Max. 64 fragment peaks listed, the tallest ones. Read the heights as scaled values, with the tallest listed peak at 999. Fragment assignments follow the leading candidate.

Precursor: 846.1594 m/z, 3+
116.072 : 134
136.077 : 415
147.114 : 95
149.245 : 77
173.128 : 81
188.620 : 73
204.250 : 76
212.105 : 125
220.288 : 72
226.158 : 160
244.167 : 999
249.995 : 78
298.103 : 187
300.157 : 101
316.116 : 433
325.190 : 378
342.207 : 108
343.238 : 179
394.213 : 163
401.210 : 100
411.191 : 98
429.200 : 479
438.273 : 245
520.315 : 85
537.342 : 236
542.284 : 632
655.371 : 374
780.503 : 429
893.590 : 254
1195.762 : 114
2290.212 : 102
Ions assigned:
136.077	Y immonium
147.114	y1
212.105	PN internal
226.158	y2-H2O
244.167	y2
298.103	b3-H2O
300.157	ADL internal
316.116	b3
325.190	LPN internal
342.207	DLI internal
343.238	y3
411.191	b4-H2O
429.200	b4
438.273	ILPN internal
537.342	PNLLV internal
542.284	b5
655.371	b6
780.503	y7
893.590	y8
Likeliest peptide: EADLIIIGPGSLYTSILPNLLVPK 0.90
Modifications: none
Formula: C119H198N26O34
Monoisotopic mass: 2535.4564 Da
Intensity explained: 84%
Backbone bonds with an ion: 9 of 23
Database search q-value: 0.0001
From protein: Gluconeogenesis factor (mgfK, O06974)
Protein positions: 178-201
Neutral mass: 2535.456 Da
Residues whose order the peaks leave open: E1-D3, I7-I16, P18-L21

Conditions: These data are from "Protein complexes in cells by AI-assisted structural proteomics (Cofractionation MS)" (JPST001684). The sample was taken from Bacillus subtilis subsp. subtilis str. 168. Recorded for this sample: strain: 168. Enzyme: trypsin. Instrument used: Q Exactive.